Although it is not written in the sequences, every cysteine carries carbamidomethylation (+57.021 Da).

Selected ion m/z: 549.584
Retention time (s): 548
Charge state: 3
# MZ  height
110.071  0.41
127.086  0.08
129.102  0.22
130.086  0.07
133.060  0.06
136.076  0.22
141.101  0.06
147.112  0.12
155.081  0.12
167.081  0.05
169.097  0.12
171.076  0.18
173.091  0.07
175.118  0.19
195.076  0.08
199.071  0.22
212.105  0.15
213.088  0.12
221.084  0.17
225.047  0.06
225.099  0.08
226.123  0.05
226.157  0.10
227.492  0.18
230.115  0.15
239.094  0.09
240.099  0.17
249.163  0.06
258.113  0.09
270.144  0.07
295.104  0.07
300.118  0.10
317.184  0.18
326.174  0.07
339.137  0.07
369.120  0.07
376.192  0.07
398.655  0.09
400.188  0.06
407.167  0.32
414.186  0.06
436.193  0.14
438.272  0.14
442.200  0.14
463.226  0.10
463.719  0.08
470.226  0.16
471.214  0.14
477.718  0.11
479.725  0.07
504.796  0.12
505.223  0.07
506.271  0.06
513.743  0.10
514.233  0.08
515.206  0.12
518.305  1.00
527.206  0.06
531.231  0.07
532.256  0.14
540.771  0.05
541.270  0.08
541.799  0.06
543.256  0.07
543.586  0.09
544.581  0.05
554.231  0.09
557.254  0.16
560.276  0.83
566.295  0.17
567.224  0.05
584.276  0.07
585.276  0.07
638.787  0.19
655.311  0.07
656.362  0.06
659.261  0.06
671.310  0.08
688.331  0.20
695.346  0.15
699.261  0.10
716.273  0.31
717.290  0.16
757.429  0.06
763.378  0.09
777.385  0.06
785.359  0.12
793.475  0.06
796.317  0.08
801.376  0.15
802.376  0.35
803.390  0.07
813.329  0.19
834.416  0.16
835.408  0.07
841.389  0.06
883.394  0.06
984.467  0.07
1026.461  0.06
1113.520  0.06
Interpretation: QEIYSSHNQPSSGGR (prob. 0.90)
Chemical formula: C67H103N23O26
Theoretical neutral mass: 1645.7445 Da
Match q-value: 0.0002
Protein match: POF1B actin binding protein (POF1B, A0A3Q1M9P6)
Organism: Bos taurus
Explained peaks: imm. H = 110.071; imm. Y = 136.076; y1 = 175.118; a2 = 230.115; b2-H2O = 240.099; b2 = 258.113; y4 = 376.192; b7-H2O^2 = 414.186; y5 = 463.226; y9^2 = 470.226; b8-H2O^2 = 471.214; y10-NH3^2 = 505.223; y10^2 = 513.743; y6-NH3 = 543.256; parent-H2O^3 = 543.586; y11^2 = 557.254; y6 = 560.276; y12^2 = 638.787; y7-NH3 = 671.310; y7 = 688.331; y8-NH3 = 785.359; y8 = 802.376; y10 = 1026.461; y11 = 1113.520

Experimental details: Sample origin: Bos taurus. The sample: strain: Holstein; material: rumen epithelium. Protease for the digest: trypsin. Run on Q Exactive HF, fragmented with HCD.